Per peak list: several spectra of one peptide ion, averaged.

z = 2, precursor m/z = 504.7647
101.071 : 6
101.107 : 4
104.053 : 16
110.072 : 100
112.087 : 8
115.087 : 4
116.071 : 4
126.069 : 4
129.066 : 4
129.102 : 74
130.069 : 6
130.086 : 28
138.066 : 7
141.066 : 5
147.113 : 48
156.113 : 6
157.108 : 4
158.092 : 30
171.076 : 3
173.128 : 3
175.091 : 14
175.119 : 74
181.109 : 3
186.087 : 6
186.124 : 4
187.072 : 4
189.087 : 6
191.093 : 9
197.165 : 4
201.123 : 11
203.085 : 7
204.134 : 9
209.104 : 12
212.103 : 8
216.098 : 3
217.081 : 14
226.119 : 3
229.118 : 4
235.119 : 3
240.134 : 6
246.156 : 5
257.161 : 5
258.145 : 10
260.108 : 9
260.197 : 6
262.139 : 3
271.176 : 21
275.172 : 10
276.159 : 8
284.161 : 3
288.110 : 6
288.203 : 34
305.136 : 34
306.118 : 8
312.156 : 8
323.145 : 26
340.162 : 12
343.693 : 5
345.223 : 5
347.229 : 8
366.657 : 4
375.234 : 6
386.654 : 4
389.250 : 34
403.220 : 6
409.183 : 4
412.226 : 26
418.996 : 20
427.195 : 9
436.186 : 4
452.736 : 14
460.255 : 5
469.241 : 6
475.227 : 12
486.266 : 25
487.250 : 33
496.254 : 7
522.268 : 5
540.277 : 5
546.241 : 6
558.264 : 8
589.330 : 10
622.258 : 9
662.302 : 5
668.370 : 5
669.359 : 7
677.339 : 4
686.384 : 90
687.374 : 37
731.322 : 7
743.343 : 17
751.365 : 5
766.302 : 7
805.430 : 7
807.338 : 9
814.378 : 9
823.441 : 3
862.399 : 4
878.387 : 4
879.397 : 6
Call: NAHPNQSLK [99%]
Elemental formula: C42H69N15O14; Calculated monoisotopic mass: 1007.5148 Da; Share of listed intensity explained: 46%; Species: Escherichia coli
Identified fragments: 101.07 is immonium Q; 101.11 is immonium K; 110.07 is immonium H; 129.10 is y1-H2O+; 130.09 is y1-NH3+; 147.11 is y1+; 158.09 is a2+; 186.09 is b2+; 260.20 is y2+; 305.14 is b3-H2O+; 306.12 is b3-NH3+; 323.15 is b3+; 340.16 is int(PNQ); 343.69 is y6++; 347.23 is y3+; 366.66 is b7-NH3++; 403.22 is y7-H2O++; 412.23 is y7++; 427.20 is int(PNQS); 496.25 is prec-NH3++; 540.28 is int(PNQSL); 589.33 is y5+; 662.30 is b6+; 668.37 is y6-H2O+; 669.36 is y6-NH3+; 686.38 is y6+; 731.32 is b7-H2O+; 805.43 is y7-H2O+; 823.44 is y7+

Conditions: Organism: Escherichia coli. Fragmentation by HCD.